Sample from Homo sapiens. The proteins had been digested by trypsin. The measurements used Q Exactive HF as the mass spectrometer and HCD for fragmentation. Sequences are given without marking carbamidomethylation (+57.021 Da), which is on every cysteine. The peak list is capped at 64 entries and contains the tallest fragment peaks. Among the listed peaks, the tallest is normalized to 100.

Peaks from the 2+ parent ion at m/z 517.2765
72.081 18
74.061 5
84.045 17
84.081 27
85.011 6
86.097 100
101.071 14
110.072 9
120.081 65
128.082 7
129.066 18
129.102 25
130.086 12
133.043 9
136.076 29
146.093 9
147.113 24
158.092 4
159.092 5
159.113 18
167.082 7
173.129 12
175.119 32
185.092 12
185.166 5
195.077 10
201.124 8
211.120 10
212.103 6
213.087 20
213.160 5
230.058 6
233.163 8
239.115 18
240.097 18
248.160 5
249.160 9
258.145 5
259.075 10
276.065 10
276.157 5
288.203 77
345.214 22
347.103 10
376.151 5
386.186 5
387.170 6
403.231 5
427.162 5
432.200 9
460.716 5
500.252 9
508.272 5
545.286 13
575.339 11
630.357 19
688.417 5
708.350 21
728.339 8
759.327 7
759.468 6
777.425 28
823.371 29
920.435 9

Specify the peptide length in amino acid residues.
A total of 8 residues.

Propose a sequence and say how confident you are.
1. QQFLNDLR	almost certain

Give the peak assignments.
* 86.097 = immonium L/I
* 288.203 = y2+
* 120.081 = immonium F
* 175.119 = y1+
* 777.425 = y6+
* 630.357 = y5+
* 240.097 = b2-NH3+
* 239.115 = b2-H2O+
* 84.045 = immonium Q-NH3
* 101.071 = a1+
* 500.252 = b4-NH3+
* 728.339 = b6-H2O+
* 387.170 = b3-NH3+
* 386.186 = b3-H2O+
* 508.272 = parent-H2O++
* 403.231 = y3+
* 158.092 = y1-NH3+